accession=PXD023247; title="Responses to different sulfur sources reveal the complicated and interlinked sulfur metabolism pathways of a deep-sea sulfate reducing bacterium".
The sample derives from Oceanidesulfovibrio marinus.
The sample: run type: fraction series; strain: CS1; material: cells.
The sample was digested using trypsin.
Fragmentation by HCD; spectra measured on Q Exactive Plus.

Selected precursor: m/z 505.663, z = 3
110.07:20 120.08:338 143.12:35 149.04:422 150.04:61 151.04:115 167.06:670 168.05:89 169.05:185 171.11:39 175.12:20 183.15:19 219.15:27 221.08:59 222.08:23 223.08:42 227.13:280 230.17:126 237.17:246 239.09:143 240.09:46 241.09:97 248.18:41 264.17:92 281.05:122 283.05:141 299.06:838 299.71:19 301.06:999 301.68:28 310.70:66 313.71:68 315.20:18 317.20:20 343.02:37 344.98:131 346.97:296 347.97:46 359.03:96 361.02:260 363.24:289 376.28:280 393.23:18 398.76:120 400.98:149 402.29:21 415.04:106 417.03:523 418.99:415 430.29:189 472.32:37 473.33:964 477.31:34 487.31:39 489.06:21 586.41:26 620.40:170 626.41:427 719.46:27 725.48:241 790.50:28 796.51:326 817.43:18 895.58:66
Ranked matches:
* (+229.16)-SIPVVAVFPK(+229.16) (almost certain)
PTMs: a TMT 6/10/11-plex tag on the N-terminus and a TMT 6/10/11-plex tag on K10; Elemental formula: C68[13C]8H125N13[15N]2O16; Bonds covered: 8 of 9; Precursor neutral mass: 1513.967 Da
Labelled peaks: 473.33 -> y2, 626.41 -> b4, 120.08 -> F immonium, 796.51 -> b6, 376.28 -> y1, 237.17 -> y2^2, 725.48 -> b5, 430.29 -> b2, 620.40 -> y3, 230.17 -> intact tag, 310.70 -> y3^2, 895.58 -> b7, 790.50 -> y5, 719.46 -> y4, 402.29 -> a2, 317.20 -> b1